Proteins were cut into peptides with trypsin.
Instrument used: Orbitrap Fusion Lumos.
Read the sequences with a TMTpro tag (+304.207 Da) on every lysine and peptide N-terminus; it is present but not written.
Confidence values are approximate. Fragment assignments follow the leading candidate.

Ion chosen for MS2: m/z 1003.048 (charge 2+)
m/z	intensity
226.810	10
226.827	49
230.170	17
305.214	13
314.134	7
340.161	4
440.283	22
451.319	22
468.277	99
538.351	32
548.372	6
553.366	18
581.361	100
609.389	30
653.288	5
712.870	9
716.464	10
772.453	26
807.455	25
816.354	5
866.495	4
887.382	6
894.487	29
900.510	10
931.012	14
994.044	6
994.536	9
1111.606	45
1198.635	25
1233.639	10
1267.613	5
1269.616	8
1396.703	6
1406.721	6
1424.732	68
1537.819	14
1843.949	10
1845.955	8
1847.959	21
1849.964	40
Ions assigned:
451.319 y1 +K
538.351 y2 +S
609.389 y3 +A
772.453 y4 +Y
900.510 y5 +Q
1111.606 y7 +PN
1198.635 y8 +S
1424.732 y10 +PE
712.870 y10(2+)
1537.819 y11 +L
468.277 b1 +Y
581.361 b2 +L
807.455 b4 +PE
894.487 b5 +S
1233.639 b8 +PNQ
1396.703 b9 +Y
1406.721 y10-18
440.283 a1
553.366 a2
866.495 a5
994.044 prec-18(2+)
994.536 prec-17(2+)
314.134 PES internal
340.161 PNQ internal
653.288 PESPNQ internal
305.214 cleaved tag
Candidate: YLPESPNQYASK [near certain]
PTMs: only the fixed ones; Chemical formula: C79[13C]14H143N17[15N]4O27; Calculated monoisotopic mass: 2004.0813 Da; Backbone bonds with an ion: 9 of 11; Stretches of unproven order: P3-E4, P6-N7